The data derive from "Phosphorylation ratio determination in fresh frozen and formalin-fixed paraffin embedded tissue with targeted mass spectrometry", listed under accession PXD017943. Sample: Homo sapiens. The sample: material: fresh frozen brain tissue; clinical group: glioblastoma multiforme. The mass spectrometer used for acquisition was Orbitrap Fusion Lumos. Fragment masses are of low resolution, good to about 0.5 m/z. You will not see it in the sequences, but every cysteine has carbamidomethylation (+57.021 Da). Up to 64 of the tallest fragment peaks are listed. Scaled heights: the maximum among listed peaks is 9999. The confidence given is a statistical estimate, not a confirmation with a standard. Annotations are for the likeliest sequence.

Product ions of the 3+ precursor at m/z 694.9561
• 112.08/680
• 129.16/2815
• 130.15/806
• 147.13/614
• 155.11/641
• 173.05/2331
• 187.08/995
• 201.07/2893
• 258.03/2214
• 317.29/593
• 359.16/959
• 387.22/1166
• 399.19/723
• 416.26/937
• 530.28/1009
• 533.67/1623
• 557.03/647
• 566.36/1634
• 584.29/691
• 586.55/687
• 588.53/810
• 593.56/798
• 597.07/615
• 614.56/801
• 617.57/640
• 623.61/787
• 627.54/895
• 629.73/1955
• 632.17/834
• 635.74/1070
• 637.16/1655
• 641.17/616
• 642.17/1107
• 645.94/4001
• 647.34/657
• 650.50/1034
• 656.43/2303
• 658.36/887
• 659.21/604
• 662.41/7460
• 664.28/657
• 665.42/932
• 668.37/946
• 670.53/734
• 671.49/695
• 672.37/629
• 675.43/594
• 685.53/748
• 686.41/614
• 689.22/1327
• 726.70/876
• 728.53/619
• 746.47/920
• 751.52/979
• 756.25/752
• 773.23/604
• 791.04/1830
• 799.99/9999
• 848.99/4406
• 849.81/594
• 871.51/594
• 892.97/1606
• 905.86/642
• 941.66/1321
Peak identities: 147.13 (y1); 756.25 (y6); 871.51 (y7); 848.99 (y15++); 566.36 (y15+++); 201.07 (b2); 258.03 (b3); 656.43 (b7); 664.28 (b13++); 728.53 (b14++); 129.16 (y1-H2O); 530.28 (y5-H3PO4); 658.36 (y6-H3PO4); 751.52 (y14-H3PO4++); 892.97 (y17-H3PO4++); 173.05 (a2); 359.16 (a4); 387.22 (b4 or y3-NH3); 665.42 (y12-H3PO4++ or y18-H2O+++); 799.99 (y15-H3PO4++ or y14++); 662.41 (prec-H3PO4+++); 689.22 (prec-H2O+++)
Suggested sequence: AEGEPGDEGQLEDKGS[+79.9663]QEK
Probability correct: 0.99
Also possible: none in contention
Elemental formula: C80H128N23O40P
Matched intensity: 55%
Organism: Homo sapiens